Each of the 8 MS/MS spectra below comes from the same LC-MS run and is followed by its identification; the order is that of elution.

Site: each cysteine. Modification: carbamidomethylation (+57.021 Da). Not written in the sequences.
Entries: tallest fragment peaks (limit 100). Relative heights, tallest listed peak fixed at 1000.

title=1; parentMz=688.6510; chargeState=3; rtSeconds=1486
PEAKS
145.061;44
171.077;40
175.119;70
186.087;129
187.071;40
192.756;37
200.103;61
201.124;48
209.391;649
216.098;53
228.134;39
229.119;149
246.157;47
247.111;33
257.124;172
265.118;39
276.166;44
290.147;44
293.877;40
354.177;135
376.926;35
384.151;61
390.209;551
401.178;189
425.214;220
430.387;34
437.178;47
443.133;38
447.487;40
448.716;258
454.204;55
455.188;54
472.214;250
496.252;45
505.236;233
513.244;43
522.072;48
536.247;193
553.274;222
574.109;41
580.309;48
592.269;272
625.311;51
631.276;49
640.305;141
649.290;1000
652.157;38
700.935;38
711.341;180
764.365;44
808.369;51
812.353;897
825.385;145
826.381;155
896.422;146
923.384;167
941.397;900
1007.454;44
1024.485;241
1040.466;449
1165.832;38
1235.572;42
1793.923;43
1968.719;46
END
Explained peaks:
  175.119 y1
  276.166 y2
  390.209 y3
  505.236 y4
  592.269 y5
  649.290 y6
  812.353 y7
  941.397 y8
  1040.466 y9
  145.061 b2
  216.098 b3
  401.178 b5
  472.214 b6
  640.305 b8
  711.341 b9
  825.385 b10
  896.422 b11
  1024.485 b12
  631.276 y6-H2O
  923.384 y8-H2O
  384.151 b5-NH3
  454.204 b6-H2O
  455.188 b6-NH3
  1007.454 b12-NH3
  1235.572 b14-NH3
  186.087 internal GQ
  200.103 internal QA
  201.124 internal VE-CO
  228.134 internal QV
  229.119 internal VE
  257.124 internal AGQ
  354.177 internal GQAP
  425.214 internal PAANA
  553.274 internal PAANAQ
Candidate peptides:
1. SGAGQAPAANAQVEYGSN(+0.98)NTR (high)
Modifications: deamidation on N18
Chemical formula: C83H130N28O34
Observed mass: 2062.931 Da

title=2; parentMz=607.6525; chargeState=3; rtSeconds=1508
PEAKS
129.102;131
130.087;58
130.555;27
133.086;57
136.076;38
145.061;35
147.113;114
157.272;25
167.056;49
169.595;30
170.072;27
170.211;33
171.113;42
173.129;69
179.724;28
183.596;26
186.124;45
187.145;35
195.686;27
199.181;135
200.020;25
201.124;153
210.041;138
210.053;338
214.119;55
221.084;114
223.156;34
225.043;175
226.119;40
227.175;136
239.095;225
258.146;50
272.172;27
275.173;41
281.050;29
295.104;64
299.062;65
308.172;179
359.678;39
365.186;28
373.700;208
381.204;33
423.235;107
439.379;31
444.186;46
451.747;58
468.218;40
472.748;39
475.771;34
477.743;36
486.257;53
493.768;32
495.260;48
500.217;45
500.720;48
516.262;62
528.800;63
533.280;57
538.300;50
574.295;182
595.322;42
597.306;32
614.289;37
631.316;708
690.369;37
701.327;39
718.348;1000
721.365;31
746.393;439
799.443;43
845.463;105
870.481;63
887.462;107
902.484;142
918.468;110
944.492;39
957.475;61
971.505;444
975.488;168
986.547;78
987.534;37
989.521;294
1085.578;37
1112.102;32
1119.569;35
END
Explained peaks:
  147.113 y1
  275.173 y2
  574.295 y5
  631.316 y6
  718.348 y7
  359.678 y7^2
  918.468 y9
  975.488 y10
  171.113 b2
  308.172 b3
  533.280 b5
  746.393 b7
  373.700 b7^2
  845.463 b8
  423.235 b8^2
  902.484 b9
  451.747 b9^2
  989.521 b10
  495.260 b10^2
  595.322 b12^2
  129.102 y1-H2O
  130.087 y1-NH3
  258.146 y2-NH3
  614.289 y6-NH3
  701.327 y7-NH3
  957.475 y10-H2O
  516.262 b5-NH3
  365.186 b7-NH3^2
  971.505 b10-H2O
  486.257 b10-H2O^2
  1085.578 b11-NH3
  145.061 internal GS
  173.129 internal SL-CO
  186.124 internal VN-CO
  201.124 internal SL
  214.119 internal VN
  226.119 internal PQ
  538.300 internal PQVNV
Candidate peptides:
1. VAHPQVNVGSLSGGNQQK at M+1 (very high)
Modifications: none
Chemical formula: C76H126N26O26
Observed mass: 1819.936 Da (M+1 peak)

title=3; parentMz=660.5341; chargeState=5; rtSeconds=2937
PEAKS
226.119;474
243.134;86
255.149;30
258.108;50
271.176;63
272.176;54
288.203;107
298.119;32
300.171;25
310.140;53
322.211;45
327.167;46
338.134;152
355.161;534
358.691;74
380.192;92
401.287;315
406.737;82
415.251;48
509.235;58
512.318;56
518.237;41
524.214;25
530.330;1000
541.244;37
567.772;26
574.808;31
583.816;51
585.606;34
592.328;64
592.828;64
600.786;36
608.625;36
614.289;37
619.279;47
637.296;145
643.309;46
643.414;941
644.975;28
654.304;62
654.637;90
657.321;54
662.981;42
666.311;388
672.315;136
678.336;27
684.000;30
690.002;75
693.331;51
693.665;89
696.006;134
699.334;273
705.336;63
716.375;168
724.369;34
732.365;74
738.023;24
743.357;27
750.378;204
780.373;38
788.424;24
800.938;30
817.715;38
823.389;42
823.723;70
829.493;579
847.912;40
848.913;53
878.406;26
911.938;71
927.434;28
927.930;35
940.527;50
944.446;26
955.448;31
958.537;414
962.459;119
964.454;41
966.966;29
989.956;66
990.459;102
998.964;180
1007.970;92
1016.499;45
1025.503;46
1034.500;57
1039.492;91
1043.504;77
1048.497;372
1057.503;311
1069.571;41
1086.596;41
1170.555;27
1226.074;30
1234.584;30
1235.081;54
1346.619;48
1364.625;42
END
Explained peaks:
  288.203 y2
  401.287 y3
  530.330 y4
  643.414 y5
  322.211 y5^2
  829.493 y6
  415.251 y6^2
  958.537 y7
  1086.596 y8
  592.328 y9^2
  243.134 b2
  380.192 b3
  509.235 b4
  637.296 b5
  750.378 b6
  962.459 b8
  600.786 b10^2
  780.373 b13^2
  848.913 b14^2
  614.289 b16^3
  964.454 b17^2
  643.309 b17^3
  1007.970 b18^2
  672.315 b18^3
  1057.503 b19^2
  705.336 b19^3
  1234.584 b22^2
  823.389 b22^3
  271.176 y2-NH3
  512.318 y4-H2O
  406.737 y6-NH3^2
  940.527 y7-H2O
  1069.571 y8-NH3
  583.816 y9-NH3^2
  619.279 b5-H2O
  732.365 b6-H2O
  944.446 b8-H2O
  911.938 b16-H2O^2
  955.448 b17-H2O^2
  998.964 b18-H2O^2
  1048.497 b19-H2O^2
  1226.074 b22-NH3^2
  226.119 internal PQ
  258.108 internal EQ
  272.176 internal WL-CO
  300.171 internal WL
  355.161 internal PQE
  541.244 internal PQEW
  592.828 y9^2 isotope
  823.723 b22^3 isotope
  1235.081 b22^2 isotope
Candidate peptides:
1. EIHEQIPDTHLVM(+15.99)HGSSSVPQEWLEIIR at M+2 (very high)
Modifications: oxidation on M13
Chemical formula: C145H226N40O46S
Observed mass: 3297.634 Da (M+2 peak)

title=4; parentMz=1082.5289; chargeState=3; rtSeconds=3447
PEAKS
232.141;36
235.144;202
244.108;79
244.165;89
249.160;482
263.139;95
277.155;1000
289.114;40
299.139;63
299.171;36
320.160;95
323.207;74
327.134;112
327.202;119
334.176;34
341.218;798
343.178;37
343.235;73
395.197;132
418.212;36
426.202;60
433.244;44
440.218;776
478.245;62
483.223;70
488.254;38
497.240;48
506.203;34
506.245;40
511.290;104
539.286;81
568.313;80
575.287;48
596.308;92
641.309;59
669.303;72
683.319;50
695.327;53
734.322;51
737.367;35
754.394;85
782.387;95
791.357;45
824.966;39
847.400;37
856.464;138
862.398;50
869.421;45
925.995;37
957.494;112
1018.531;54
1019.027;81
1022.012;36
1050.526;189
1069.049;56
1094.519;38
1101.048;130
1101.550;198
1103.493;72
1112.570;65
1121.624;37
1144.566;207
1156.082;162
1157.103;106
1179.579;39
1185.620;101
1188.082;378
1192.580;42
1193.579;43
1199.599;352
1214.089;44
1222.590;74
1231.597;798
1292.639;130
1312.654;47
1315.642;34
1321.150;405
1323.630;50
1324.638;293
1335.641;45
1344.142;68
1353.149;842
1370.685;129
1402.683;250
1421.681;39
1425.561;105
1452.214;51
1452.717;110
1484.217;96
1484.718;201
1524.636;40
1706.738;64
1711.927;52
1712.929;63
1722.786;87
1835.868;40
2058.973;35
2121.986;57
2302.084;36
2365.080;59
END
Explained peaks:
  244.165 y2
  341.218 y3
  488.254 y4
  575.287 y5
  791.357 y7
  862.398 y8
  1185.620 y11
  1711.927 y15
  856.464 y15^2
  957.494 y17^2
  1022.012 y18^2
  1050.526 y19^2
  1101.048 y20^2
  1144.566 y21^2
  1188.082 y22^2
  1231.597 y23^2
  1324.638 y24^2
  1353.149 y25^2
  1402.683 y26^2
  1484.217 y27^2
  277.155 b2
  440.218 b3
  539.286 b4
  596.308 b5
  782.387 b6
  869.421 b7
  2058.973 b18
  323.207 y3-H2O
  1121.624 y11-CH4SO
  1018.531 y19-CH4SO^2
  1069.049 y20-CH4SO^2
  1112.570 y21-CH4SO^2
  1156.082 y22-CH4SO^2
  1179.579 y22-NH3^2
  1199.599 y23-CH4SO^2
  1222.590 y23-H2O^2
  1292.639 y24-CH4SO^2
  1315.642 y24-H2O^2
  1321.150 y25-CH4SO^2
  1344.142 y25-H2O^2
  1370.685 y26-CH4SO^2
  1452.214 y27-CH4SO^2
  249.160 a2
  511.290 a4
  568.313 a5
  754.394 a6
  235.144 internal YV-CO
  244.108 internal GW
  263.139 internal YV
  299.139 internal YY-CO
  320.160 internal YVG
  327.134 internal YY
  343.178 internal VGW
  426.202 internal YYV
  483.223 internal YYVG
  1019.027 y19-CH4SO^2 isotope
  1101.550 y20^2 isotope
  1452.717 y27-CH4SO^2 isotope
  1484.718 y27^2 isotope
  1712.929 y15 isotope
Candidate peptides:
1. IYYVGWSSSTGESDWALRPLLASESM(+15.99)PPK at M+2 (very high)
Modifications: oxidation on M26
Chemical formula: C147H219N35O46S
Observed mass: 3244.565 Da (M+2 peak)

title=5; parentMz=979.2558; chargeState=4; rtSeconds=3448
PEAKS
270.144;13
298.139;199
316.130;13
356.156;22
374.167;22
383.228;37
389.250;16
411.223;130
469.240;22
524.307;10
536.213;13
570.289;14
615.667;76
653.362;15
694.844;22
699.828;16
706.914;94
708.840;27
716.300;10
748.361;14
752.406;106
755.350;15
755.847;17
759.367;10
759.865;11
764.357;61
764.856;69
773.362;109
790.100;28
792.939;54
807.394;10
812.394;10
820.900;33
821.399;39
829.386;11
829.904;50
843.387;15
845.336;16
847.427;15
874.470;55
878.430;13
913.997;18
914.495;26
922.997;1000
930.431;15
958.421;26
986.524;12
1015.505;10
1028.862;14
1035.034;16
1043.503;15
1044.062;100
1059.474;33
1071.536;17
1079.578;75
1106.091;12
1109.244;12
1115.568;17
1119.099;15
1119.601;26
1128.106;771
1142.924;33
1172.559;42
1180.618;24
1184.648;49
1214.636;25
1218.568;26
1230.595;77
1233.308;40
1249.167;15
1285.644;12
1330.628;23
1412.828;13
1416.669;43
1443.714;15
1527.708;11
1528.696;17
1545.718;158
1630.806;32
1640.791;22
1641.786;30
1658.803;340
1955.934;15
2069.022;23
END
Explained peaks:
  389.250 y3
  1412.828 y13
  706.914 y13^2
  792.939 y15^2
  874.470 y16^2
  922.997 y17^2
  615.667 y17^3
  653.362 y18^3
  1044.062 y19^2
  1079.578 y20^2
  1128.106 y21^2
  752.406 y21^3
  1184.648 y22^2
  790.100 y22^3
  1249.167 y23^2
  1071.536 y28^3
  1109.244 y29^3
  1142.924 y30^3
  1180.618 y31^3
  1233.308 y33^3
  374.167 b4
  986.524 b9
  1115.568 b10
  1230.595 b11
  1416.669 b12
  708.840 b12^2
  1545.718 b13
  773.362 b13^2
  1658.803 b14
  829.904 b14^2
  878.430 b15^2
  1955.934 b17
  2069.022 b18
  913.997 y17-H2O^2
  1119.099 y21-H2O^2
  1119.601 y21-NH3^2
  356.156 b4-H2O
  469.240 b5-H2O
  570.289 b6-H2O
  1527.708 b13-H2O
  1528.696 b13-NH3
  764.357 b13-H2O^2
  764.856 b13-NH3^2
  1640.791 b14-H2O
  1641.786 b14-NH3
  820.900 b14-H2O^2
  821.399 b14-NH3^2
  1630.806 a14
  298.139 internal PAE
  316.130 internal WE
  411.223 internal ELPA
  914.495 y17-H2O^2 isotope
Candidate peptides:
1. NTGTLTLEREDWELPAELPYGDTTLVPLRGGETLR at M+1 (very high)
Modifications: none
Chemical formula: C172H274N46O58
Species: Cupriavidus necator
Observed mass: 3912.994 Da (M+1 peak)

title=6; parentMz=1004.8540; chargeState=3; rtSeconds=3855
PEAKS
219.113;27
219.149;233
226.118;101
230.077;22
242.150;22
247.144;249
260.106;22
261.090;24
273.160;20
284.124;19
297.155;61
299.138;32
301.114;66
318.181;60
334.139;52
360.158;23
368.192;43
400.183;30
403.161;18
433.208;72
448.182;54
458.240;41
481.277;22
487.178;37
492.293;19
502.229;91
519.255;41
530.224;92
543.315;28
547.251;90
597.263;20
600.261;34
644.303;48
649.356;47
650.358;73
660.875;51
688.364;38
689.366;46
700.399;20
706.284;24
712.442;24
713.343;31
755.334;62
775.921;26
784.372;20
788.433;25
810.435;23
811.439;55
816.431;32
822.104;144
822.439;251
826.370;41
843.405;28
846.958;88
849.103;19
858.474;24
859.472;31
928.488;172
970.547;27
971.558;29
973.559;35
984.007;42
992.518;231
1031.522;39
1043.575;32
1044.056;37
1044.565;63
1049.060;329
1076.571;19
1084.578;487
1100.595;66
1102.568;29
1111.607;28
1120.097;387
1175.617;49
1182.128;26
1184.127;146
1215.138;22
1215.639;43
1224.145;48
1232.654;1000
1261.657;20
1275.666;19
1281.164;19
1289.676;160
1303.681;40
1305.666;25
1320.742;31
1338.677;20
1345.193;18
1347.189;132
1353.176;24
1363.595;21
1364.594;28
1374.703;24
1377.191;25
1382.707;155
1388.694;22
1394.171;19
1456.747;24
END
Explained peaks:
  492.293 y4
  1320.742 y11
  660.875 y11^2
  775.921 y13^2
  811.439 y14^2
  846.958 y15^2
  928.488 y16^2
  992.518 y17^2
  1049.060 y18^2
  1084.578 y19^2
  1120.097 y20^2
  1184.127 y21^2
  1232.654 y22^2
  1289.676 y23^2
  1347.189 y24^2
  1382.707 y25^2
  247.144 b2
  318.181 b3
  433.208 b4
  547.251 b5
  644.303 b6
  843.405 b8
  970.547 y8-NH3
  984.007 y17-NH3^2
  1175.617 y21-NH3^2
  1224.145 y22-NH3^2
  1281.164 y23-NH3^2
  1338.677 y24-NH3^2
  530.224 b5-NH3
  755.334 b7-NH3
  826.370 b8-NH3
  219.149 a2
  519.255 a5
  219.113 internal FA
  226.118 internal PQ
  230.077 internal DN
  242.150 internal LQ
  297.155 internal PQA
  301.114 internal ADN
  334.139 internal FAD
  368.192 internal PQAA
  448.182 internal FADN
  481.277 internal PQAAL
  971.558 y8-NH3 isotope
Candidate peptides:
1. VFADNPQAALQYAATEGYLPLREFVAR at M+2 (very high)
Modifications: none
Chemical formula: C138H208N36O40
Species: Cupriavidus necator
Observed mass: 3011.540 Da (M+2 peak)

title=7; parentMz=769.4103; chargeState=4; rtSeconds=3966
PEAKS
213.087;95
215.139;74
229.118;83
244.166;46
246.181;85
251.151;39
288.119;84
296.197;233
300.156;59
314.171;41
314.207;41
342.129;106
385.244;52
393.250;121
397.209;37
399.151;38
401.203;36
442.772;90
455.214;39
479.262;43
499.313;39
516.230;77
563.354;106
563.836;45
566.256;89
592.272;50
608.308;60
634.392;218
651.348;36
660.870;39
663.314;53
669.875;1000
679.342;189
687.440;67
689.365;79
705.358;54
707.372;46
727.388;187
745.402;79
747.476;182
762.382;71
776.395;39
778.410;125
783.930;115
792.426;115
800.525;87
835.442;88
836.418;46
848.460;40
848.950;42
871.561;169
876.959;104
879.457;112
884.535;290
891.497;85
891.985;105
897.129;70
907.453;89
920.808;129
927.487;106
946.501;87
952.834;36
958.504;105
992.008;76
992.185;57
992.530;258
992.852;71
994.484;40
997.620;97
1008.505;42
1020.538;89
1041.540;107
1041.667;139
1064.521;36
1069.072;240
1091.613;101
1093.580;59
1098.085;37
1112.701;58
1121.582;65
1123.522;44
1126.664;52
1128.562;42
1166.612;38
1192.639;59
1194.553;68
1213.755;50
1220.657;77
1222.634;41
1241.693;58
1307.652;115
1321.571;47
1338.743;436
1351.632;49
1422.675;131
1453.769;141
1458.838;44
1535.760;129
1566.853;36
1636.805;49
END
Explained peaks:
  246.181 y2
  393.250 y3
  563.354 y5
  634.392 y6
  747.476 y7
  884.535 y8
  442.772 y8^2
  997.620 y9
  499.313 y9^2
  1126.664 y10
  563.836 y10^2
  1241.693 y11
  1338.743 y12
  669.875 y12^2
  1453.769 y13
  727.388 y13^2
  1566.853 y14
  783.930 y14^2
  876.959 y16^2
  927.487 y17^2
  992.008 y18^2
  1041.540 y19^2
  1098.085 y20^2
  1166.612 y21^2
  897.129 y24^3
  920.808 y25^3
  958.504 y26^3
  992.185 y27^3
  314.207 b3
  385.244 b4
  879.457 b8
  1091.613 b10
  1220.657 b11
  660.870 y12-H2O^2
  296.197 b3-H2O
  213.087 internal DP
  215.139 internal TI
  229.118 internal EV
  251.151 internal HI
  288.119 internal ETG
  300.156 internal AEV
  314.171 internal IAE
  342.129 internal PDE
  401.203 internal TGEL
  455.214 internal ELDP
  479.262 internal VEHI
  592.272 internal PDEIH
  705.358 internal PDEIHL
Candidate peptides:
1. VTIAEVEHIVETGELDPDEIHLAGIFVK at M+1 (very high)
Modifications: none
Chemical formula: C139H221N33O45
Species: Cupriavidus necator
Observed mass: 3073.612 Da (M+1 peak)

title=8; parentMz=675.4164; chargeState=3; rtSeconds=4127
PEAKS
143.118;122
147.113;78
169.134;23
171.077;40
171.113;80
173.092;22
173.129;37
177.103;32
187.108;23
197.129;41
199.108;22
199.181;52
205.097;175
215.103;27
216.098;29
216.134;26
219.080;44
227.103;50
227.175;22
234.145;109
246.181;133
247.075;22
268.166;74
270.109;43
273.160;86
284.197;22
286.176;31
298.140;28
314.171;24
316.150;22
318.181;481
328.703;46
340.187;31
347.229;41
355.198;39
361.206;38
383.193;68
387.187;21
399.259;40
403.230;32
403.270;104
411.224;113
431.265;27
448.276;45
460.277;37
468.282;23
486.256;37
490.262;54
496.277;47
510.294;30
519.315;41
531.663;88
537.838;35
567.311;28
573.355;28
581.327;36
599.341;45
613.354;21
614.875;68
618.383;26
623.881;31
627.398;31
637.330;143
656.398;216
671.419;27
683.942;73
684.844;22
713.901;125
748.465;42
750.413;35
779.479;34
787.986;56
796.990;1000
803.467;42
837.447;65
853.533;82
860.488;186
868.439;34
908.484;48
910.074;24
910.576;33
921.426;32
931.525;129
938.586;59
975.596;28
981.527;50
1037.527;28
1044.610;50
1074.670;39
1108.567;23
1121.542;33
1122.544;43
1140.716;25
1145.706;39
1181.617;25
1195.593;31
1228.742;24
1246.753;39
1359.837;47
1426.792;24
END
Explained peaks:
  147.113 y1
  234.145 y2
  347.229 y3
  448.276 y4
  519.315 y5
  618.383 y6
  1140.716 y11
  627.398 y12^2
  683.942 y13^2
  748.465 y14^2
  796.990 y15^2
  853.533 y16^2
  910.074 y17^2
  938.586 y18^2
  205.097 b2
  318.181 b3
  431.265 b4
  216.134 y2-H2O
  787.986 y15-H2O^2
  779.479 b15-H2O^2
  177.103 a2
  403.270 a4
  268.166 internal ATL-H2O
  284.197 internal GLI
  286.176 internal ATL
  340.187 internal IPE
  468.282 internal PVVAT
  510.294 internal PELIG
  910.576 y17^2 isotope
Candidate peptides:
1. FGLIPELIGRLPVVATLSK at M+1 (very high)
Modifications: none
Chemical formula: C96H163N23O24
Species: Cupriavidus necator
Observed mass: 2023.227 Da (M+1 peak)

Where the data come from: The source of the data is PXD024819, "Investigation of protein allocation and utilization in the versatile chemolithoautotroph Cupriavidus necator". Origin (species): Cupriavidus necator H16. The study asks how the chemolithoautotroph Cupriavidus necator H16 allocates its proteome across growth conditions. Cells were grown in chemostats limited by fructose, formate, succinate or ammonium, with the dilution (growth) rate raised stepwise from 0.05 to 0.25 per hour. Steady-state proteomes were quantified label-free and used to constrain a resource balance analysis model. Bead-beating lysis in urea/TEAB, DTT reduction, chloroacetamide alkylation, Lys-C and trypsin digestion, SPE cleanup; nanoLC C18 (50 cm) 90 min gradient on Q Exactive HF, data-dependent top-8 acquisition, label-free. The sample: strain: H16 (DSM 428); genome: GCA_000009285.2; material: whole cells; setting: chemostat steady state; medium: minimal medium, ammonium limitation (fructose carbon source); dilution rate: 0.25 per hour. Proteolysis: trypsin. Spectra from Q Exactive HF, fragmentation method HCD.